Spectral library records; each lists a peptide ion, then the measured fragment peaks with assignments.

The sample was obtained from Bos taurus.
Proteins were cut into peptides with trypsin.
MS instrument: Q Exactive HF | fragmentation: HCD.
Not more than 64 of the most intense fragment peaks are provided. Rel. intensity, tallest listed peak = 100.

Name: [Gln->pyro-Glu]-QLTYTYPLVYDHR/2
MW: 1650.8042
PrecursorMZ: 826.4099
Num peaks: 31
147.113 14
173.129 19
175.118 22 y1+
188.824 14
197.128 22 a2+
213.088 12
225.122 14 b2+
247.107 15
298.664 12
304.096 32
304.138 29
312.178 55 y2+
326.171 35 b3+
338.917 12
348.157 18
436.218 15
440.250 48
454.229 19
474.731 12
553.270 34
572.273 57 b5-H2O+
590.276 40 b5+
662.330 17
693.084 27
752.364 15
761.369 14
899.465 100 y7+
1062.549 26 b9+
1068.485 27
1163.552 14
1282.604 25
Posterior probability: 99%

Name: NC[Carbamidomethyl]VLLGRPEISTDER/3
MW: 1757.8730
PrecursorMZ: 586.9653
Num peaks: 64
143.082 3
147.113 4
158.092 3 y1-NH3+
171.149 6
173.129 6 int. IS-CO
175.119 18 y1+
185.165 12 int. VL-CO
197.128 4
199.180 9 int. LL-CO
201.124 3 int. IS
213.159 6 int. VL
217.183 4
217.209 18
221.092 4
224.103 4
226.119 7
227.102 4 int. PE
227.175 4 int. LL
232.111 11 int. C[Carbamidomethyl]V-CO
235.120 4
238.118 4
247.085 10 a2+
249.087 3
255.144 4
258.054 9 b2-NH3+
260.106 5 int. C[Carbamidomethyl]V
265.129 6
266.113 9
275.081 57 b2+
283.140 17
304.125 8
304.161 100 y2+
327.130 4
329.127 5
357.123 8 b3-NH3+
374.150 34 b3+
438.248 6
440.298 4 int. LLGR
487.236 4 b4+
577.811 5
580.288 18 y10++
607.265 4 y5+
636.317 5
636.830 22 y11++
653.336 3
675.344 4
693.372 45 y12++
720.355 4 y6+
742.909 29 y13++
774.396 5
800.397 5
801.419 4
827.908 9
856.407 8
913.485 4
946.439 13 y8+
956.480 4
969.497 7
970.479 4
974.484 8
975.470 4
1082.570 17
1143.534 3
1181.639 12
Posterior probability: 99%